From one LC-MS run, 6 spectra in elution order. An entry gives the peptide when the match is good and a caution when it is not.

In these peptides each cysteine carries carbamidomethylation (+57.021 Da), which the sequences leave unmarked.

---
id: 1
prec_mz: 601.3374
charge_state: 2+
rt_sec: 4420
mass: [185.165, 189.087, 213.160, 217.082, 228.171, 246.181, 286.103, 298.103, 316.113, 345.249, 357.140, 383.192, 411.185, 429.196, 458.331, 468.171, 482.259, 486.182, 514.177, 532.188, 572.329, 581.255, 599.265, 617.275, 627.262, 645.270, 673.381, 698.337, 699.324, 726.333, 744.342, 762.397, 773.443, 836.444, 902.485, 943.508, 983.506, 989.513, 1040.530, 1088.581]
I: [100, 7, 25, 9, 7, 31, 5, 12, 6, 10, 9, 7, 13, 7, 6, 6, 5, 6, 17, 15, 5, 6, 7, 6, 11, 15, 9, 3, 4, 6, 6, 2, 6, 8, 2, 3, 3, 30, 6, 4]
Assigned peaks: a2 185.165; y2 246.181; y9 989.513; b2 213.160; int(ES[Formyl]A-H2O) 298.103; y3 345.249; int(SE) 217.082; int(SE-CO) 189.087; int(S[Formyl]AEL) 429.196; y2-H2O 228.171; y7 773.443; b7 744.342; b7-H2O 726.333; int(ES[Formyl]A) 316.113; y4 458.331; y10 1088.581; y8 902.485
Best match: LVSES[Formyl]AELVKV
Confidence in the match: 0.85
Also possible: other - 0.15
PTMs: formylation on S5
Residues the ladder does not order: S5-E7, K10-V11

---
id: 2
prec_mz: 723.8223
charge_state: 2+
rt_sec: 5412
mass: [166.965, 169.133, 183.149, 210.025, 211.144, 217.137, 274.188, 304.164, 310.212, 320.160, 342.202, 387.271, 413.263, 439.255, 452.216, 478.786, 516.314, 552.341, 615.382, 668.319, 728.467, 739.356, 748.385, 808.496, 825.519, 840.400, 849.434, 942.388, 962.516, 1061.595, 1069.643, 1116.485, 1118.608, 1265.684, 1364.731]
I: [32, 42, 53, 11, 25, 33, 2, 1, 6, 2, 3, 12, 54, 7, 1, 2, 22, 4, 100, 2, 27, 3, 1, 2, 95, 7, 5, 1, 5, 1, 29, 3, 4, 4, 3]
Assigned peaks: nothing assigned
Best match: unassigned

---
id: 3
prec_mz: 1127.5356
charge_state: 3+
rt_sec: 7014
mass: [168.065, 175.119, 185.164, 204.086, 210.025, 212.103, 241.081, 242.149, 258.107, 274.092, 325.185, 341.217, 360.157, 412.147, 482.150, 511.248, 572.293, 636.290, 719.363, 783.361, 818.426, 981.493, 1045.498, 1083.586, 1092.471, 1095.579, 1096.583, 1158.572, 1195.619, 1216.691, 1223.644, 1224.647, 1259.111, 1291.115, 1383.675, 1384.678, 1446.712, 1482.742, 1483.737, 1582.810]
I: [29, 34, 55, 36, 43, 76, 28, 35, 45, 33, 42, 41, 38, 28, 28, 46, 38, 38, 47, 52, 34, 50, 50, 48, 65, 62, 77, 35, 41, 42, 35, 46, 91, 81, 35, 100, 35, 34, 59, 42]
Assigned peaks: a2 185.164; y6 783.361; y8 1045.498; y8-CH4SO 981.493; y6-CH4SO 719.363; y10-CH4SO 1195.619; b3 341.217; y5 636.290; y5-CH4SO 572.293; y9 1158.572; y1 175.119; y7-CH4SO 818.426
Best match: VLQEGDSAPNIADLSTEENHTLYVFGWM[Oxidation]AR isolated at M+1
Confidence in the match: 0.35
Also possible: VLQEGDSAPNIADLSTEEN[Deamidated]HTLYVFGWM[Oxidation]AR - 0.10; VLQEGDSAPN[Deamidated]IADLSTEENHTLYVFGWM[Oxidation]AR - 0.10; other - 0.45

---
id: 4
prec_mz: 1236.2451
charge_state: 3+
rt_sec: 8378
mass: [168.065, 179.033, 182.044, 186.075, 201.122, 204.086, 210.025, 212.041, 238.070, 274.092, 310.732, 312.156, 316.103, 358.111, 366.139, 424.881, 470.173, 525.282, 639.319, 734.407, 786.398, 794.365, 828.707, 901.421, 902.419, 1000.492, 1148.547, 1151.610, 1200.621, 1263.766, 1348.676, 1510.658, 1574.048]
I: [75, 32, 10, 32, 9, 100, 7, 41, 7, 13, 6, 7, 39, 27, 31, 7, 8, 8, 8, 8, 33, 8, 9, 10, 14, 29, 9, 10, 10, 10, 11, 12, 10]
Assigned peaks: y6 786.398; y8 1000.492; b8-NH3 902.419; y10 1200.621; y7 901.421; b10 1148.547; b14-NH3++ 794.365; y4 525.282
Best match: MKQTVEAMQTILDDLTM[Oxidation]DDYFSIVDFNHNVR isolated at M+1
Confidence in the match: 0.40
Also possible: MKQTVEAM[Oxidation]QTILDDLTMDDYFSIVDFNHNVR isolated at M+1 - 0.10; M[Oxidation]KQTVEAMQTILDDLTMDDYFSIVDFNHNVR isolated at M+1 - 0.10; other - 0.40
The peaks do not settle the modification site.

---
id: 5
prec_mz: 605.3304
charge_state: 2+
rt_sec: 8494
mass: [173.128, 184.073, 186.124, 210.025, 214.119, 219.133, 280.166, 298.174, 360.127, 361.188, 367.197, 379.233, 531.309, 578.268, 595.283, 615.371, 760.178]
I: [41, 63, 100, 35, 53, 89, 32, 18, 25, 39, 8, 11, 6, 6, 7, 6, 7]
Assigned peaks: a2 186.124; y2 219.133; b2 214.119; b3 361.188; int(SPL-H2O) 280.166; int(SPL) 298.174; b5 595.283; y6 615.371
Best match: NVFFSPLSVSL
Confidence in the match: 0.75
Also possible: other - 0.25

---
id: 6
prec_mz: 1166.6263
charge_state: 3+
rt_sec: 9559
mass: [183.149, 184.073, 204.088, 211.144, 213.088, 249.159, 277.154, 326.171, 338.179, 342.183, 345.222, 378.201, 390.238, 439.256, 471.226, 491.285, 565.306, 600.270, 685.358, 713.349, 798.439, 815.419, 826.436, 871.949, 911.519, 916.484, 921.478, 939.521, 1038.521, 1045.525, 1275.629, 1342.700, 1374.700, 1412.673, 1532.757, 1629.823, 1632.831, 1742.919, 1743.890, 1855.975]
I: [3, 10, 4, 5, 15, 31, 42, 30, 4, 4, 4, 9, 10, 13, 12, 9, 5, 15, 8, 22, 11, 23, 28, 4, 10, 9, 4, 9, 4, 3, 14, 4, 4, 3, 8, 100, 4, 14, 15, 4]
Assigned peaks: y14 1629.823; b2 277.154; a2 249.159; int(PDL) 326.171; y14++ 815.419; int(PLMEEL) 713.349; int(PLMEE) 600.270; int(PD) 213.088; y10 1275.629; y15 1742.919; int(PDLL) 439.256; int(PLME) 471.226; b7-H2O 798.439; b3 390.238; b8-H2O 911.519; int(YLT) 378.201; b4 491.285; y7 916.484; y13 1532.757; b6-H2O 685.358; int(LP) 211.144; y4 565.306; y16 1855.975; y15++ 871.949; y2 338.179; y11 1374.700; int(PLM) 342.183; int(LP-CO) 183.149; y8 1045.525
Best match: LYLTPDLLPLMEELLLPGTVTEETHIQVYR isolated at M+1
Confidence in the match: 0.90
PTMs: none
Species: Salmo salar
Residues the ladder does not order: L1-Y2, P5-L14, G18-T19, T21-E22, T24-I26, Q27-V28, Y29-R30

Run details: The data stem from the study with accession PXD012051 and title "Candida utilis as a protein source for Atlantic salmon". Material from Salmo salar was analysed. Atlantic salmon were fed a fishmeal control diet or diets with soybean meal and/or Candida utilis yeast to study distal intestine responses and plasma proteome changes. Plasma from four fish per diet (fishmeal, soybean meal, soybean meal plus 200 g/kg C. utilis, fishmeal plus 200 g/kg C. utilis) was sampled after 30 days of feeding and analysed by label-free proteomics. Plasma diluted to 40 µg protein, in-solution trypsin digestion, ZipTip C18 cleanup; nanoLC on 50 cm Acclaim PepMap C18 coupled to Q Exactive, DDA top-10 HCD, label-free MS1 quantification with MaxQuant. Conditions of this sample: material: blood plasma. Proteins were cut into peptides with trypsin. The experiment used Q Exactive as its mass spectrometer.